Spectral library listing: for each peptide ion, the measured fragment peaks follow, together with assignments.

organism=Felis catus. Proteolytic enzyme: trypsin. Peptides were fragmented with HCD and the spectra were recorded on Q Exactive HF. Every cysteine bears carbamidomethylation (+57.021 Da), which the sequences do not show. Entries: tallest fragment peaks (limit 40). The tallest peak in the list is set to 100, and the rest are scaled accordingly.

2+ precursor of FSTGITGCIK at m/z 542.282
84.0451 10
84.0815 6 imm K-NH3
86.0971 39 imm L/I
102.0554 4
110.0718 5
120.0811 100 imm F
129.1025 10 y1-H2O
130.0865 5 y1-NH3
133.0433 6 imm C(cam)
136.0758 3
143.1182 4 int(GI-CO)
147.1129 10 y1
159.0767 4 int(TG)
159.0919 2
162.0914 13
171.0766 3
171.1125 2 int(GI)
185.1650 3
189.1026 6
199.1800 3
207.1130 28 a2
210.0874 3
217.0975 10 b2-H2O
218.0596 4 int(GC)
228.0979 5
235.1078 9 b2
254.1498 4
260.1970 7 y2
272.1638 3
318.1466 3 b3-H2O
319.1075 11 int(TGC)
341.1823 5
420.2274 6 y3
432.1913 2 int(ITGC)
477.2491 15 y4
578.2969 31 y5
691.3801 6 y6
748.4021 15 y7
849.4503 11 y8
936.4818 6 y9
Match confidence: near certain

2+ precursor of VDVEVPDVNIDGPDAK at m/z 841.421
147.1128 13 y1
169.0979 16
169.1335 44 int(VP-CO)
173.1284 16
175.1192 13
185.0923 15 int(PD-CO)
187.1079 48 a2
197.1286 51 int(VP)
201.1234 43 y2-NH3
213.0870 31 int(PD)
215.1027 100 b2
218.1502 26 y2
226.1187 59
229.1185 84 int(VE)
268.1654 19
298.1768 19
312.1556 19 int(VPD)
314.1712 75 b3
328.1875 16 int(VEV)
339.2031 34
344.1453 63 int(DVE)
415.2187 22 a4
426.1986 33 int(PDVN)
430.2290 16 y4
438.2732 14
443.2136 71 b4
487.2511 96 y5
539.2833 12 int(PDVNI)
602.2786 37 y6
606.8426 14
607.3374 17
654.3105 17 int(PDVNID)
773.4295 19
829.4068 15 y8
847.3703 38
848.3713 54
928.4750 13 y9
987.5643 20
1140.5560 67 y11
1212.6670 21
Match confidence: near certain